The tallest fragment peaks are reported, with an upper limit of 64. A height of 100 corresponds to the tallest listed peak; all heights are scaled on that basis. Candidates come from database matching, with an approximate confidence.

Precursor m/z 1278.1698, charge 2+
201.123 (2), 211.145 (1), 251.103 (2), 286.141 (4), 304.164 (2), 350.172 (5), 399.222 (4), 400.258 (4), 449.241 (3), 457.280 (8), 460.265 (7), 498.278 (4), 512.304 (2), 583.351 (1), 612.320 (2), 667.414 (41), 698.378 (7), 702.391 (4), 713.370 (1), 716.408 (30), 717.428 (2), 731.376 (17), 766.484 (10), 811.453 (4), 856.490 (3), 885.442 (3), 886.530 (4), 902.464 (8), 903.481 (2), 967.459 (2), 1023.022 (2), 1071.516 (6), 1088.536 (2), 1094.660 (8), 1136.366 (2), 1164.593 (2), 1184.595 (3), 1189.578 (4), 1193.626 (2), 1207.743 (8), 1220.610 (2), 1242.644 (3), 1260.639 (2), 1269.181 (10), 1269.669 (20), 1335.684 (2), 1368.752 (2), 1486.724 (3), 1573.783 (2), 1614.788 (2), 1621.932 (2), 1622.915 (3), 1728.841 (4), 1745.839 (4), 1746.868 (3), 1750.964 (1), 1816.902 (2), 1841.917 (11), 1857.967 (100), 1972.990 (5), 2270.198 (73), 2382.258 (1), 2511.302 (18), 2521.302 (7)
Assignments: 304.164 [y2 +ER] | 460.265 [y3 +R] | 702.391 [y5 +IE] | 902.464 [y7 +AE] | 1088.536 [y9 +GE] | 1857.967 [y16] | 1972.990 [y17 +D] | 2270.198 [y20 +ILA] | 1242.644 [y22++ +VD] | 286.141 [b3 +AVD] | 399.222 [b4 +I] | 512.304 [b5 +L] | 583.351 [b6 +A] | 698.378 [b7 +D] | 811.453 [b8 +I] | 885.442 [y7-NH3] | 1071.516 [y9-NH3] | 1184.595 [y10-NH3] | 1486.724 [y13-NH3] | 1614.788 [y14-NH3] | 1269.181 [precursor-H2O++] | 1269.669 [precursor-NH3++]
Proposed peptide: AVDILADIIQNSTLGEAEIERER [confident, 99%]
Elemental formula: C108H183N31O40
Calculated mass: 2554.3239 Da
Cleavages seen: 12 of 22
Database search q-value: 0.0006

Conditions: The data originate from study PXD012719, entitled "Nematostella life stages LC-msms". The biological source of the sample is Nematostella vectensis. The protease used was trypsin. Recorded on Q Exactive. Multiply charged fragments may be listed at their singly charged m/z, since the data were charge-deconvoluted.